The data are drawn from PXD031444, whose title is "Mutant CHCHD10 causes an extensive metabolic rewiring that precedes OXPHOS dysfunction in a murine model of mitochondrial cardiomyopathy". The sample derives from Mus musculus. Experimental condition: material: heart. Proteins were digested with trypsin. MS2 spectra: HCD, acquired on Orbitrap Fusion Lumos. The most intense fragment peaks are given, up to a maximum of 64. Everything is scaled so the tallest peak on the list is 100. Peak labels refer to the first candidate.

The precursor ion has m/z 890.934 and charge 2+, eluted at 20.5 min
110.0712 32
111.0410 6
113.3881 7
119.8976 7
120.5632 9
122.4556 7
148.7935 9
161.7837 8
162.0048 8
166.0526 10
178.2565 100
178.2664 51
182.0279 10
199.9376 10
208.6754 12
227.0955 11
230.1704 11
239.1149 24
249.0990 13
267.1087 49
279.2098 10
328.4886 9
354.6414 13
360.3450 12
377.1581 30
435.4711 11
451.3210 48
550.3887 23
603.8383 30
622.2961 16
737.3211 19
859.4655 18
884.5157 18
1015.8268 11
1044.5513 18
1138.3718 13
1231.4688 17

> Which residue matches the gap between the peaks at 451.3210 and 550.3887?
Measured gap 99.0677 versus residue mass 99.0684: a match to valine (V).

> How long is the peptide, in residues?
13 residues in total.

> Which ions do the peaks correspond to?
110.0712 -> imm. H, 239.1149 -> a2, 249.0990 -> b2-H2O, 267.1087 -> b2, 377.1581 -> b3-H2O, 451.3210 -> y1, 550.3887 -> y2, 622.2961 -> b5, 737.3211 -> b6, 884.5157 -> y6, 1044.5513 -> y7, 1231.4688 -> b11

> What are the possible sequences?
HEQNIDC(cam)GGGYVK(tmtpro) (high, 99%)

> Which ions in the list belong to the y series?
y1, y2, y6 and y7.

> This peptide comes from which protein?
Calreticulin (Calr, P14211), residues 99 to 111.

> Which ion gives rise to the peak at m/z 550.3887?
The signal at m/z 550.3887 is annotated y2: the last 2 residues (VK), charge 1+.

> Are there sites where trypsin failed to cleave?
Missed sites: 0.